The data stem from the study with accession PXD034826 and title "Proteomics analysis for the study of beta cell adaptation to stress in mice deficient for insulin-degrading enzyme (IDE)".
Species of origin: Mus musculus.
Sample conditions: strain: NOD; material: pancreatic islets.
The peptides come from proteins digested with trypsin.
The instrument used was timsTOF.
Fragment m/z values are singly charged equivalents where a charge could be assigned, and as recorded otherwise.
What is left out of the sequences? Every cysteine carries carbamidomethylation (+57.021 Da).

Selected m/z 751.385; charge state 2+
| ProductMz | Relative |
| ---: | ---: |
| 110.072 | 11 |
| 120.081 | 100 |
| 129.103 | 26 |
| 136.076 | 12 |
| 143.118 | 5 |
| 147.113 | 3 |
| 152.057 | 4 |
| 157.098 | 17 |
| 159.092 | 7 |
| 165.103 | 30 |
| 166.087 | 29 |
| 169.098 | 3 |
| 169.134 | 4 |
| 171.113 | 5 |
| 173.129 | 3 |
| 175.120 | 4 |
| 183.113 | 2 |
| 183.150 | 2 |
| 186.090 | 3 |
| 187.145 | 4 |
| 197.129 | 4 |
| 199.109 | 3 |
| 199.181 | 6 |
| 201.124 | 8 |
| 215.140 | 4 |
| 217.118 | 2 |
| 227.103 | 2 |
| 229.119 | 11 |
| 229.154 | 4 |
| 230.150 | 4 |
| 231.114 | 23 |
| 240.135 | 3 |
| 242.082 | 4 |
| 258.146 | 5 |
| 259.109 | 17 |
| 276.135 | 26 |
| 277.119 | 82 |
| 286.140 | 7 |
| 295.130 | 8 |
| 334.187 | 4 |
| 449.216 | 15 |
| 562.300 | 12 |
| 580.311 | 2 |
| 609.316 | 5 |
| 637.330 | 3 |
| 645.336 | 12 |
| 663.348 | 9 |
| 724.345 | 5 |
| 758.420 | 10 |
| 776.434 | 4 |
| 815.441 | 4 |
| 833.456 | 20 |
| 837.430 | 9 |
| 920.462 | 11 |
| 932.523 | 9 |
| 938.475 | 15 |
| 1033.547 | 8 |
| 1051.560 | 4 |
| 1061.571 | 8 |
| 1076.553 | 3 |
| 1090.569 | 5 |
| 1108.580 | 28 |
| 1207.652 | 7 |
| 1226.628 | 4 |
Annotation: 166.09 y1 +F; 295.13 y2 +E; 276.14 b2 +FQ; 609.32 b5 +PVH; 724.35 b6 +D; 837.43 b7 +L; 938.48 b8 +T; 1051.56 b9 +I; 1108.58 b10 +G; 1207.65 b11 +V; 277.12 y2-H2O; 259.11 b2-NH3; 920.46 b8-H2O; 1033.55 b9-H2O; 1090.57 b10-H2O; 129.10 internal-GV-CO; 143.12 internal-IG-CO; 157.10 internal-GV; 169.13 internal-PV-CO; 171.11 internal-IG; 187.15 internal-LT-CO; 197.13 internal-PV; 201.12 internal-DL-CO; 215.14 internal-LT; 229.12 internal-DL; 286.14 internal-GVE; 334.19 internal-PVH; 449.22 internal-PVHD; 562.30 internal-PVHDL; 663.35 internal-PVHDLT; 110.07 imm H; 120.08 imm F
Ranked matches:
* FQPVHDLTIGVEF: almost certain, 99%
Elemental formula: C71H104N16O20
Calculated monoisotopic mass: 1500.7613 Da
Intensity explained: 71%
Bonds covered: 9 of 12
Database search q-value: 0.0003
Precursor neutral mass: 1500.755 Da
Specificity: one end was not made by the enzyme